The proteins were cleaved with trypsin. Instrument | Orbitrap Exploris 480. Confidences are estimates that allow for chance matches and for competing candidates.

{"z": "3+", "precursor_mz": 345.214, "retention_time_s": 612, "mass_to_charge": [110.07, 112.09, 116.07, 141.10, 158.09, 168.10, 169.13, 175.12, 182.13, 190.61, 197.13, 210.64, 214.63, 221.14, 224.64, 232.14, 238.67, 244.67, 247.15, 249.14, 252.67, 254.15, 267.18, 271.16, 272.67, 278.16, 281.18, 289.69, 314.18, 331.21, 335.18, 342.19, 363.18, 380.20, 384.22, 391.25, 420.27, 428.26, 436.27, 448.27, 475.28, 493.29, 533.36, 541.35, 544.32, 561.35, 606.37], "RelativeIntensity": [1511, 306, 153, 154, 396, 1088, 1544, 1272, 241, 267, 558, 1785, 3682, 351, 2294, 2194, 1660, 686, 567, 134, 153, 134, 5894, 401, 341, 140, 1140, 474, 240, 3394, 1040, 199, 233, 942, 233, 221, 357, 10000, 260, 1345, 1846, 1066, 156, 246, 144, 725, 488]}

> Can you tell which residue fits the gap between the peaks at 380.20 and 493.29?
The spacing of 113.09 matches leucine or isoleucine (L/I), whose residue mass is 113.08.

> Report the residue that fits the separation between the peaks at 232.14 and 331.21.
The separation is 99.07, consistent with valine (V) at residue mass 99.07.

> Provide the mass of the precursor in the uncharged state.
Multiplying (m/z − 1.00728) by 3 gives a neutral mass of 1032.620 Da.

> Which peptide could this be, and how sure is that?
NHKLLPVGR, probability 0.99

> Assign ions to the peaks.
175.12 -> y1 | 232.14 -> y2 | 331.21 -> y3 | 428.26 -> y4 | 214.63 -> y4++ | 541.35 -> y5 | 380.20 -> b3 | 190.61 -> b3++ | 493.29 -> b4 | 247.15 -> b4++ | 606.37 -> b5 | 158.09 -> y1-NH3 | 314.18 -> y3-NH3 | 363.18 -> b3-NH3 | 475.28 -> b4-H2O | 169.13 -> int. PV-CO | 197.13 -> int. PV | 254.15 -> int. PVG | 110.07 -> imm H

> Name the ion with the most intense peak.
For m/z 428.26, the assignment is y4: the last 4 residues (PVGR), charge 1+.